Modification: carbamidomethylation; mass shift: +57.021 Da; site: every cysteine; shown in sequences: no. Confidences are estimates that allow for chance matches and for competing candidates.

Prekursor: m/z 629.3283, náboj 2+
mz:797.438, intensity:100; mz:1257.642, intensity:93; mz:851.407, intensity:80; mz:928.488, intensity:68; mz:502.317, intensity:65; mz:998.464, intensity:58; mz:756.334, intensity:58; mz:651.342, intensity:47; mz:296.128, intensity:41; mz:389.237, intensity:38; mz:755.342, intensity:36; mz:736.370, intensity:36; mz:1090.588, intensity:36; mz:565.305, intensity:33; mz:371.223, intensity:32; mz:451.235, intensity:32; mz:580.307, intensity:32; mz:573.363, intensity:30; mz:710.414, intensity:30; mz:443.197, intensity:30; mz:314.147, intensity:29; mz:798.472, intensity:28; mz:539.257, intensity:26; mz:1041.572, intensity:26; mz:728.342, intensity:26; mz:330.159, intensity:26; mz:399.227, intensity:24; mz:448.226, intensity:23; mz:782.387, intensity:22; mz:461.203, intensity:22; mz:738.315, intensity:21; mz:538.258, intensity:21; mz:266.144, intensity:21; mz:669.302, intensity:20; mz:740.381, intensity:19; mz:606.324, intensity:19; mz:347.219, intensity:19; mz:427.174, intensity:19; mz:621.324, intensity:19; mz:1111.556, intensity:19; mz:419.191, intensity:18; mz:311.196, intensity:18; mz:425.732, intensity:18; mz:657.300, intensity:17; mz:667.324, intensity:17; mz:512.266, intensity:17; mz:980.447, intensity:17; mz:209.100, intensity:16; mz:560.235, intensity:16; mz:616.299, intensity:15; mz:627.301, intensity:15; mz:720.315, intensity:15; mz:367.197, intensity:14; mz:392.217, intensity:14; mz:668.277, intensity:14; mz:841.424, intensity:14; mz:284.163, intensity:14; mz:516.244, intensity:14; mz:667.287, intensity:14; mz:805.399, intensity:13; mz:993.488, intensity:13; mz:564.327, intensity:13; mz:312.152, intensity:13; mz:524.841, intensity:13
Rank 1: ESLMSHAIELK (secure)
PTMs: none
Calculated monoisotopic mass: 1256.6435 Da
Intensity explained: 51%
Bonds covered: 9 of 10
From protein: Phospholipase A-2-activating protein (Plaa, P27612)
Residues: 680-690
Neutral mass: 1256.642 Da
Order not fixed by the main ion series: E1-S2
Annotated peaks:
mz:797.438, intensity:100, ion:y7; mz:1257.642, intensity:93, ion:prec; mz:851.407, intensity:80, ion:b8-H2O; mz:928.488, intensity:68, ion:y8; mz:502.317, intensity:65, ion:y4; mz:998.464, intensity:58, ion:b9; mz:756.334, intensity:58, ion:b7; mz:651.342, intensity:47, ion:none; mz:296.128, intensity:41, ion:none; mz:389.237, intensity:38, ion:y3; mz:755.342, intensity:36, ion:none; mz:736.370, intensity:36, ion:none; mz:1090.588, intensity:36, ion:none; mz:565.305, intensity:33, ion:none; mz:371.223, intensity:32, ion:y3-H2O; mz:451.235, intensity:32, ion:none; mz:580.307, intensity:32, ion:none; mz:573.363, intensity:30, ion:y5; mz:710.414, intensity:30, ion:y6; mz:443.197, intensity:30, ion:b4-H2O; mz:314.147, intensity:29, ion:none; mz:798.472, intensity:28, ion:none; mz:539.257, intensity:26, ion:none; mz:1041.572, intensity:26, ion:y9; mz:728.342, intensity:26, ion:none; mz:330.159, intensity:26, ion:b3; mz:399.227, intensity:24, ion:y7 2+; mz:448.226, intensity:23, ion:none; mz:782.387, intensity:22, ion:none; mz:461.203, intensity:22, ion:b4; mz:738.315, intensity:21, ion:b7-H2O; mz:538.258, intensity:21, ion:none; mz:266.144, intensity:21, ion:none; mz:669.302, intensity:20, ion:none; mz:740.381, intensity:19, ion:none; mz:606.324, intensity:19, ion:none; mz:347.219, intensity:19, ion:none; mz:427.174, intensity:19, ion:internal-MSHA; mz:621.324, intensity:19, ion:none; mz:1111.556, intensity:19, ion:b10; mz:419.191, intensity:18, ion:internal-SLMS; mz:311.196, intensity:18, ion:none; mz:425.732, intensity:18, ion:none; mz:657.300, intensity:17, ion:none; mz:667.324, intensity:17, ion:none; mz:512.266, intensity:17, ion:none; mz:980.447, intensity:17, ion:b9-H2O; mz:209.100, intensity:16, ion:internal-HA; mz:560.235, intensity:16, ion:none; mz:616.299, intensity:15, ion:none; mz:627.301, intensity:15, ion:none; mz:720.315, intensity:15, ion:none; mz:367.197, intensity:14, ion:none; mz:392.217, intensity:14, ion:none; mz:668.277, intensity:14, ion:none; mz:841.424, intensity:14, ion:none; mz:284.163, intensity:14, ion:none; mz:516.244, intensity:14, ion:none; mz:667.287, intensity:14, ion:b6-H2O; mz:805.399, intensity:13, ion:none; mz:993.488, intensity:13, ion:none; mz:564.327, intensity:13, ion:none; mz:312.152, intensity:13, ion:b3-H2O; mz:524.841, intensity:13, ion:none

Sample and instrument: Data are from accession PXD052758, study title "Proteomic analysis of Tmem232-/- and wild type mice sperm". Organism: Mus musculus. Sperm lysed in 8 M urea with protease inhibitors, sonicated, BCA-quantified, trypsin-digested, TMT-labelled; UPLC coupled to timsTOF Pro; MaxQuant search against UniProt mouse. For digestion, trypsin was used. Instrument used: timsTOF Pro. Fragments with a clear isotope pattern were recalculated as singly charged ions.